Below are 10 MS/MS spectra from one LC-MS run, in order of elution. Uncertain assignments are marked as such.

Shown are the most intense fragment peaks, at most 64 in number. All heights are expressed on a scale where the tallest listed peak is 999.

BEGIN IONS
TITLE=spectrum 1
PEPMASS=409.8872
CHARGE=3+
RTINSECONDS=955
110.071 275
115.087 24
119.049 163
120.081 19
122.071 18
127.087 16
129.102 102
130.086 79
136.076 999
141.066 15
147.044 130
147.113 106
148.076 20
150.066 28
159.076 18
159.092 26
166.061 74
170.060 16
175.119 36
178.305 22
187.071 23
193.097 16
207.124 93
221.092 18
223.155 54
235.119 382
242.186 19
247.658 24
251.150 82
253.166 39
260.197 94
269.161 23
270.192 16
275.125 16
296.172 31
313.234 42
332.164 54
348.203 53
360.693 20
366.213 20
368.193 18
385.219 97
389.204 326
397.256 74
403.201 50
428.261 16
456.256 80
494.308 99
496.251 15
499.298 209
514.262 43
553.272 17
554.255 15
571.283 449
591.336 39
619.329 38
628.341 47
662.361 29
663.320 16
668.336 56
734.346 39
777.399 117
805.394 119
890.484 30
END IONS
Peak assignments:
mz,ion
136.076,imm Y
110.071,imm H
147.113,y1
129.102,y1-H2O
494.308,y4
385.219,IRD internal
260.197,y2
456.256,GEIR internal
130.086,y1-NH3
397.256,y3
348.203,PHL internal
514.262,EIRD internal
734.346,b6
247.658,y4++
242.186,y2-H2O
221.092,b2
193.097,a2
Leading candidate: YGEIRDPHLK
Reliability: 95%
From protein: Tyrosinase copper-binding domain-containing protein (O3P69_015072, A0AAW0T4A0); Residues: 46-55; Taxon: Scylla paramamosain

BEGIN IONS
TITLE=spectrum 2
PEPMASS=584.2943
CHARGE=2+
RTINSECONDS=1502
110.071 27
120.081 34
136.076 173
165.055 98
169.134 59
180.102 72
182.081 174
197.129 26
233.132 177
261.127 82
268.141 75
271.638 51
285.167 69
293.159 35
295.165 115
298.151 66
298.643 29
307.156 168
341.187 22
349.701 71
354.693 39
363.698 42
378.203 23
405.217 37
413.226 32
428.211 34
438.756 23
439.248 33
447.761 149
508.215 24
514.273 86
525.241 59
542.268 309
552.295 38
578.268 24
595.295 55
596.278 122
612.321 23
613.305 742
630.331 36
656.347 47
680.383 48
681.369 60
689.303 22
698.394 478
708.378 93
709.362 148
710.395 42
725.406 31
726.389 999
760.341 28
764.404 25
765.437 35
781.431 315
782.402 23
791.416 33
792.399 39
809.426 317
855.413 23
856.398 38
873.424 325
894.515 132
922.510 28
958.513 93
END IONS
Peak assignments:
mz,ion
726.389,b6
613.305,b5
698.394,a6
873.424,b7
809.426,b7-CH4SO
542.268,b4
233.132,LM[Oxidation]-CO internal
182.081,y1
136.076,imm Y
307.156,b5++
709.362,b6-NH3
596.278,b5-NH3
295.165,y2
708.378,b6-H2O
514.273,a4
261.127,LM[Oxidation] internal
268.141,b2-NH3
285.167,b2
298.151,b5-H2O++
525.241,b4-NH3
595.295,b5-H2O
271.638,b4++
363.698,b6++
354.693,b6-H2O++
552.295,prec-CH4SO++
856.398,b7-NH3
428.211,b7-H2O++
413.226,b3
298.643,b5-NH3++
922.510,b8-CH4SO
855.413,b7-H2O
378.203,y3-CH4SO
Leading candidate: QRQEALM[Oxidation]LY
Reliability: 99%

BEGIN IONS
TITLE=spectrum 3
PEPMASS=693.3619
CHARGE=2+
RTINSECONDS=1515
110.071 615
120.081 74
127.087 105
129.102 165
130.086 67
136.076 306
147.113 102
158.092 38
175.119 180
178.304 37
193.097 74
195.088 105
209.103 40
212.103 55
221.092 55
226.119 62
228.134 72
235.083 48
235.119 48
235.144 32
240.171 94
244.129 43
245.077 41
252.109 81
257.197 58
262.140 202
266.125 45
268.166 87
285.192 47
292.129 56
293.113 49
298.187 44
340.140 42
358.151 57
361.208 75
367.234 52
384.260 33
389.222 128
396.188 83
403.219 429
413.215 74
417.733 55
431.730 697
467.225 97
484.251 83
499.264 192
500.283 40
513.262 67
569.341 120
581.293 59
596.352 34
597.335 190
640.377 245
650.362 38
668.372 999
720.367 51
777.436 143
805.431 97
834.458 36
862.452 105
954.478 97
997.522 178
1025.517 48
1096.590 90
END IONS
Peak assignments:
mz,ion
668.372,b6
431.730,b8++
110.071,imm H
403.219,b7++
136.076,imm Y
640.377,a6
262.140,y2
597.335,b5
997.522,a9
129.102,y1-H2O
777.436,a7
569.341,a5
862.452,b8
195.088,HG internal
147.113,y1
467.225,b4-NH3
805.431,b7
396.188,b3-NH3
484.251,b4
361.208,y3
193.097,GY-CO internal
413.215,b3
130.086,y1-NH3
513.262,b9++
581.293,y5
358.151,HGY internal
221.092,GY internal
1025.517,b9
266.125,AHG internal
298.187,b2
244.129,y2-H2O
209.103,AH internal
650.362,b6-H2O
834.458,a8
Leading candidate: [Formyl]-IRDAIAHGYVDK
Reliability: 85%
Also possible: other (15%)

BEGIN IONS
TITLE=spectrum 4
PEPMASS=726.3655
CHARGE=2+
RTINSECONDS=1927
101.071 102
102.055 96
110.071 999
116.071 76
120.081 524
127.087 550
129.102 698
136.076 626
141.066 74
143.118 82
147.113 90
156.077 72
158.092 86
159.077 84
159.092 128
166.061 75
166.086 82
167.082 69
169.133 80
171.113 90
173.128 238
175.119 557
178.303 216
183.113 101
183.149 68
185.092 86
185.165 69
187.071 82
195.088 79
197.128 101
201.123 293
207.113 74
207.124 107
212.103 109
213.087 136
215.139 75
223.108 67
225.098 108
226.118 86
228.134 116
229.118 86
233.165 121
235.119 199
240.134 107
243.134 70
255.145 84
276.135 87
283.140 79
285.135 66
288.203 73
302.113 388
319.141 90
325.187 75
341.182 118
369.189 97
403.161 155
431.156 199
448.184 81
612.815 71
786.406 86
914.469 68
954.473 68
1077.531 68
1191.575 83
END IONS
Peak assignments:
mz,ion
136.076,imm Y
175.119,y1
120.081,imm F
233.165,a2
101.071,imm Q
102.055,imm E
158.092,y1-NH3
786.406,y7
255.145,y2-NH3
1191.575,y10
914.469,y8
1077.531,y9
Leading candidate: LFNYQLQSEGPR
Reliability: 60%
Also possible: other (40%)

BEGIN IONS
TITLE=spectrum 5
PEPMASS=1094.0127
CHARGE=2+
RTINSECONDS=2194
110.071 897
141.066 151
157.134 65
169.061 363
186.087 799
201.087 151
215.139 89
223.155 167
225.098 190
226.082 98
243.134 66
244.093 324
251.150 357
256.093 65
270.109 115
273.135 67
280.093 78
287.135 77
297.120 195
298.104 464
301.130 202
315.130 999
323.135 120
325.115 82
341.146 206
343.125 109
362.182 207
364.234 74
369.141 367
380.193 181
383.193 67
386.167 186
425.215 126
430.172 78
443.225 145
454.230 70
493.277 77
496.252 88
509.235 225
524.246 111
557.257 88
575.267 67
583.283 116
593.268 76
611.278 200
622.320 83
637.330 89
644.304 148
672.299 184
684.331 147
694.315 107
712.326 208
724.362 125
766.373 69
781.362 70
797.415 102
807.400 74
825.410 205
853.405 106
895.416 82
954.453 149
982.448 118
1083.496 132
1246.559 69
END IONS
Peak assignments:
mz,ion
315.130,b3
110.071,imm H
186.087,b2
298.104,b3-NH3
369.141,b4-NH3
169.061,b2-NH3
251.150,LH internal
244.093,NE internal
509.235,HLEE internal
362.182,ELH-H2O internal
301.130,YH internal
297.120,b3-H2O
225.098,HS internal
386.167,b4
380.193,ELH internal
223.155,LH-CO internal
201.087,EA internal
443.225,y4
425.215,y4-H2O
583.283,b6-NH3
226.082,NE-H2O internal
215.139,LT internal
430.172,EYH internal
493.277,ELHL internal
287.135,a3
364.234,LHL internal
273.135,YH-CO internal
243.134,EL internal
Leading candidate: ANEALTSGSELHLEEYHSSL
Reliability: 40%
Also possible: other (60%)

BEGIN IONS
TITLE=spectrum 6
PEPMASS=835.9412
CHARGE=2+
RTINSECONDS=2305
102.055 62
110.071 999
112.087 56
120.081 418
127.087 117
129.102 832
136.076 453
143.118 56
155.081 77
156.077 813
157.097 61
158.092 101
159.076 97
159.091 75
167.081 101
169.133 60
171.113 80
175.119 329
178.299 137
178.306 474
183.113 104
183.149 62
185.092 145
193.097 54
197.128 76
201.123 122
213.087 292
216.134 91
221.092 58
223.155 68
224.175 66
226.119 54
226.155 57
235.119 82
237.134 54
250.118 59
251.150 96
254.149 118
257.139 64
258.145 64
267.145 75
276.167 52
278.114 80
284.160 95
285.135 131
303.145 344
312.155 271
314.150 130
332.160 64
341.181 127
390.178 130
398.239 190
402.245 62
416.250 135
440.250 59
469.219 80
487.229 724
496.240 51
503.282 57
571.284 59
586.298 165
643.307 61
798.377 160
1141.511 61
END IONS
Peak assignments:
mz,ion
110.071,imm H
156.077,y1
487.229,y4
120.081,imm F
303.145,y2
312.155,VPD internal
398.239,b4-H2O
586.298,y5
798.377,y7
416.250,b4
285.135,y2-H2O
390.178,y3
314.150,PSF-H2O internal
284.160,VPS internal
469.219,y4-H2O
258.145,SAV internal
332.160,PSF internal
643.307,PDVPSF internal
503.282,b5
496.240,PDVPS internal
Leading candidate: SSKLSAVTVPDVPSFH
Reliability: 98%
From protein: Hemocyanin subunit 1 (A0A0U1ZVT9); Residues: 545-560; Taxon: Scylla paramamosain

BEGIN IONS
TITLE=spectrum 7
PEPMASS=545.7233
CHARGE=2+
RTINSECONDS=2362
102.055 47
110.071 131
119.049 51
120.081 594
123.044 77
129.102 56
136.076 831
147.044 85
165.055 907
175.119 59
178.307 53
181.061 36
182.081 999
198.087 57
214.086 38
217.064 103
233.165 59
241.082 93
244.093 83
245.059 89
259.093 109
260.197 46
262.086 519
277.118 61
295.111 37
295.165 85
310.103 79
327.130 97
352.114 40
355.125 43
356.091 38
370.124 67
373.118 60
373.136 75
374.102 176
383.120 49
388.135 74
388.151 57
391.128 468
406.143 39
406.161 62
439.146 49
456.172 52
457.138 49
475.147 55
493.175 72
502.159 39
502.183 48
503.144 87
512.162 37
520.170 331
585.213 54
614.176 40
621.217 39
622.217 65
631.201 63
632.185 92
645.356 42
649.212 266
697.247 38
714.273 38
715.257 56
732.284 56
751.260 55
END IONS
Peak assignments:
mz,ion
182.081,y1
136.076,imm Y
120.081,imm F
262.086,b2
391.128,b3
520.170,b4
649.212,b5
374.102,b3-NH3
259.093,EE internal
327.130,b3-CH4SO
241.082,EE-H2O internal
632.185,b5-NH3
245.059,b2-NH3
503.144,b4-NH3
295.165,y2
244.093,NE internal
373.136,NEE internal
388.135,EEE internal
370.124,EEE-H2O internal
631.201,b5-H2O
406.161,EEF internal
277.118,EF internal
373.118,b3-H2O
198.087,b2-CH4SO
388.151,EEF-H2O internal
732.284,b6-CH4SO
585.213,b5-CH4SO
456.172,b4-CH4SO
102.055,imm E
355.125,NEE-H2O internal
621.217,a5
502.159,b4-H2O
Leading candidate: M[Oxidation]NEEEFIY
Reliability: 99%
From protein: Cryptocyanin (O3P69_003807, A0AAW0UFM7); Residues: 150-157; Taxon: Scylla paramamosain

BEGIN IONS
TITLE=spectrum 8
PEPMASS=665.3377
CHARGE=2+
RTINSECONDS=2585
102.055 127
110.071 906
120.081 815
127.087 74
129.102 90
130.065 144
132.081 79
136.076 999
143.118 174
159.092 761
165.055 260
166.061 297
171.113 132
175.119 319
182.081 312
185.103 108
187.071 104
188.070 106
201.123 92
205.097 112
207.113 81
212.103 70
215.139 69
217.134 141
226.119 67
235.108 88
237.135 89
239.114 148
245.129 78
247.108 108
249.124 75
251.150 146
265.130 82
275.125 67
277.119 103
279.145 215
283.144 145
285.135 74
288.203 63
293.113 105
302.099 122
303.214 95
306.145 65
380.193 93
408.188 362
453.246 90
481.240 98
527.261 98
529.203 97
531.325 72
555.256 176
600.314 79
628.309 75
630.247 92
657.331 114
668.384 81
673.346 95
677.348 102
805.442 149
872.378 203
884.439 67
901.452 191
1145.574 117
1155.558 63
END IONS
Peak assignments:
mz,ion
120.081,imm F
175.119,y1
901.452,y8
1145.574,y10
657.331,y6
185.103,b1
673.346,b5
265.130,b2-NH3
884.439,b7
1155.558,b10
Leading candidate: [Formyl]-RPFPFPNVGDR
Reliability: 45%
Also possible: other (55%)

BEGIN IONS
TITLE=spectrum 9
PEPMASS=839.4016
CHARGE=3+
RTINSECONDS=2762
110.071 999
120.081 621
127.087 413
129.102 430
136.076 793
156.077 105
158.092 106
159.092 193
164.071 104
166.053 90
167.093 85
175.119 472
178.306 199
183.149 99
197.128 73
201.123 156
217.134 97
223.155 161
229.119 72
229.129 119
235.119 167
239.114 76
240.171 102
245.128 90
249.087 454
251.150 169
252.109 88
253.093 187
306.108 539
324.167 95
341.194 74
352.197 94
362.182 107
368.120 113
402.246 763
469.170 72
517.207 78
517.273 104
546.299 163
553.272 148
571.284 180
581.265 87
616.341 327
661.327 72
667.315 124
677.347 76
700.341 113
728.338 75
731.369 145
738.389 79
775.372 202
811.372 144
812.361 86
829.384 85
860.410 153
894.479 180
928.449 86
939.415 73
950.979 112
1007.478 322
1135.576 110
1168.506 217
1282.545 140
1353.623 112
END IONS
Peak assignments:
mz,ion
136.076,imm Y
402.246,y4
120.081,imm F
306.108,b3
175.119,y1
249.087,b2
616.341,y6
1007.478,y9
1168.506,b10
860.410,y8
553.272,PSRPD internal
731.369,y7
1282.545,b11
667.315,PSRPDN internal
229.129,y2-NH3
950.979,y17++
1135.576,y10
158.092,y1-NH3
517.273,y5
164.071,a1
217.134,FP-CO internal
245.128,FP internal
341.194,PSR internal
469.170,b4
Leading candidate: [Formyl]-YGGYFPSRPDNVKFEDVDGVAR
Reliability: 85%
Also possible: other (15%)
From protein: Tyrosinase copper-binding domain-containing protein (O3P69_015363, A0AAW0T582); Residues: 287-308; Taxon: Scylla paramamosain

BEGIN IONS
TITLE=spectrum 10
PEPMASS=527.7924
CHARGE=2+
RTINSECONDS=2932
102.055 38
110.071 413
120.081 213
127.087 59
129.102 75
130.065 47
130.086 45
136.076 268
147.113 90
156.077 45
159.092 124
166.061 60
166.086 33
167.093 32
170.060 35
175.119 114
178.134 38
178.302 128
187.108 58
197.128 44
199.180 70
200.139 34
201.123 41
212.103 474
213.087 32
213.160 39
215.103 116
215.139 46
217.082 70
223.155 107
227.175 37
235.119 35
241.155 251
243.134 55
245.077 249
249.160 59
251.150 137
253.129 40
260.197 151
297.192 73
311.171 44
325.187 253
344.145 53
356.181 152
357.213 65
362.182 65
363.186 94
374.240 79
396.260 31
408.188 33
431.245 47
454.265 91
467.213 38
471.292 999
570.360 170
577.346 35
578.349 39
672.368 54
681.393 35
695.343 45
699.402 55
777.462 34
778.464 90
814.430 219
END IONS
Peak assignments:
mz,ion
471.292,y4
325.187,PNI internal
241.155,b2
814.430,y7
570.360,y5
356.181,b3
260.197,y2
454.265,y4-NH3
147.113,y1
374.240,y3
129.102,y1-H2O
357.213,y3-NH3
699.402,y6
344.145,VDE internal
130.086,y1-NH3
311.171,VPN internal
213.160,a2
467.213,b4-H2O
102.055,imm E
681.393,y6-H2O
Leading candidate: [Formyl]-IVDEVPNIK
Reliability: 90%

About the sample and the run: Source species: Scylla paramamosain. Digestion: trypsin. Acquisition details: instrument Orbitrap Fusion Lumos, fragmentation HCD.